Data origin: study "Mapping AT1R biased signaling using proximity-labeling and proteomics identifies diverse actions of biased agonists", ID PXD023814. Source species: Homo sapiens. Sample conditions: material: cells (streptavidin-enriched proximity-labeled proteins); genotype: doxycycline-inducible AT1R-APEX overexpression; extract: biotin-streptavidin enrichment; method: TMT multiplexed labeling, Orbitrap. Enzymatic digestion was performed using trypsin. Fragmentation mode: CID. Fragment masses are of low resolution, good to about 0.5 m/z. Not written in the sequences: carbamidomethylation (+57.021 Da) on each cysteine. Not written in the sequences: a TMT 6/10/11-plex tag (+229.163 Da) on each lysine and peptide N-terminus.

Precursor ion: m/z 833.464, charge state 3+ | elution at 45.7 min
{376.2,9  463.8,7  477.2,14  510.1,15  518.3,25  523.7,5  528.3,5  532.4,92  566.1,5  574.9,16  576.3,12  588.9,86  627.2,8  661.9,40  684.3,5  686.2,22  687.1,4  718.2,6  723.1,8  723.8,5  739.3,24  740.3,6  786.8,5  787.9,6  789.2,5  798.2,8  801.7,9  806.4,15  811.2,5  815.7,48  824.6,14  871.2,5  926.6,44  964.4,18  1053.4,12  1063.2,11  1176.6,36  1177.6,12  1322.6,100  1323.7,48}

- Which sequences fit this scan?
    IAGGVGNQHIPGDNSIYVTK [0.99]

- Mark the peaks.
  * 376.2 = y1
* 463.8 = b8++
* 477.2 = y2
* 528.3 = b4
* 532.4 = b9++
* 576.3 = y3
* 588.9 = b10++
* 627.2 = b5
* 661.9 = y10++
* 684.3 = b6
* 718.2 = y11++
* 723.1 = b13++
* 739.3 = y4
* 740.3 = y4 M+1
* 786.8 = y12++
* 926.6 = b8
* 1053.4 = y7
* 1176.6 = b10
* 1177.6 = b10 M+1
* 1322.6 = y10
* 1323.7 = y10 M+1

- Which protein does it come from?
  Disks large homolog 2 (DLG2, Q15700), residues 207 to 226 (not unique: other genes encoding it, 2).

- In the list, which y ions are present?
  y1, y2, y3, y4, y7, y10, y11 and y12.